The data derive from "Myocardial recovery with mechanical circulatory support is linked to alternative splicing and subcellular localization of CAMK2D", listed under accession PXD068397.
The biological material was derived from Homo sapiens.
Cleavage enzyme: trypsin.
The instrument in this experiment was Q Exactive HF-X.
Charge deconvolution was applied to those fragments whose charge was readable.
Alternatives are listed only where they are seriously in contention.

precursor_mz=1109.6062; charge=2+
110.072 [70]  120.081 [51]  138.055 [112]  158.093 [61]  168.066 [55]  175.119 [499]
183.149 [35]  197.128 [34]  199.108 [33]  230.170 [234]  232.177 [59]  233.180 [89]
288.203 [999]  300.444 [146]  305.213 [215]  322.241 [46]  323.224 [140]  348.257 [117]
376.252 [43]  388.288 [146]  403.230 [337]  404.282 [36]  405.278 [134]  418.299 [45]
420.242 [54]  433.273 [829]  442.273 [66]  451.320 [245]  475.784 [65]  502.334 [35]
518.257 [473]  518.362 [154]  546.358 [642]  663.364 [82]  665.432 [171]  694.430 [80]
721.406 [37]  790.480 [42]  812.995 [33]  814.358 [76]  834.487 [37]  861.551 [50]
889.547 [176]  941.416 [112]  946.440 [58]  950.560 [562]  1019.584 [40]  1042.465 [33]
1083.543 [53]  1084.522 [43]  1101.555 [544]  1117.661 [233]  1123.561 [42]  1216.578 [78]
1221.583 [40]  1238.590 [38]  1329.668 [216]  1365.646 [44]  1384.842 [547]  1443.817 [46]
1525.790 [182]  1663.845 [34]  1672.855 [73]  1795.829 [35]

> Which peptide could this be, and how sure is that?
(+304.21)-QIFPVLDC(+47.98)K(+304.21)DDLR
Confidence: good, 90%

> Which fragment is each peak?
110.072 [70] [none]  120.081 [51] [imm(F)]  138.055 [112] [none]  158.093 [61] [y1-NH3]  168.066 [55] [none]  175.119 [499] [y1]
183.149 [35] [none]  197.128 [34] [PV internal]  199.108 [33] [none]  230.170 [234] [none]  232.177 [59] [none]  233.180 [89] [none]
288.203 [999] [y2]  300.444 [146] [none]  305.213 [215] [cleaved tag]  322.241 [46] [none]  323.224 [140] [none]  348.257 [117] [none]
376.252 [43] [none]  388.288 [146] [none]  403.230 [337] [y3]  404.282 [36] [none]  405.278 [134] [a1]  418.299 [45] [none]
420.242 [54] [none]  433.273 [829] [b1]  442.273 [66] [none]  451.320 [245] [none]  475.784 [65] [none]  502.334 [35] [none]
518.257 [473] [y4]  518.362 [154] [a2]  546.358 [642] [b2]  663.364 [82] [K(+304.21)DD internal]  665.432 [171] [a3]  694.430 [80] [none]
721.406 [37] [none]  790.480 [42] [b4]  812.995 [33] [none]  814.358 [76] [DC(+47.98)K(+304.21)D internal]  834.487 [37] [none]  861.551 [50] [a5]
889.547 [176] [b5]  941.416 [112] [none]  946.440 [58] [none]  950.560 [562] [y5]  1019.584 [40] [none]  1042.465 [33] [none]
1083.543 [53] [y6-H2O]  1084.522 [43] [y6-NH3]  1101.555 [544] [y6]  1117.661 [233] [b7]  1123.561 [42] [none]  1216.578 [78] [y7]
1221.583 [40] [none]  1238.590 [38] [none]  1329.668 [216] [y8]  1365.646 [44] [none]  1384.842 [547] [none]  1443.817 [46] [none]
1525.790 [182] [y10]  1663.845 [34] [none]  1672.855 [73] [y11]  1795.829 [35] [none]

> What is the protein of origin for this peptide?
ATP-dependent RNA helicase SUPV3L1, mitochondrial (SUPV3L1, Q8IYB8), residues 168 to 180.

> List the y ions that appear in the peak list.
y1, y2, y3, y4, y5, y6, y7, y8, y10 and y11.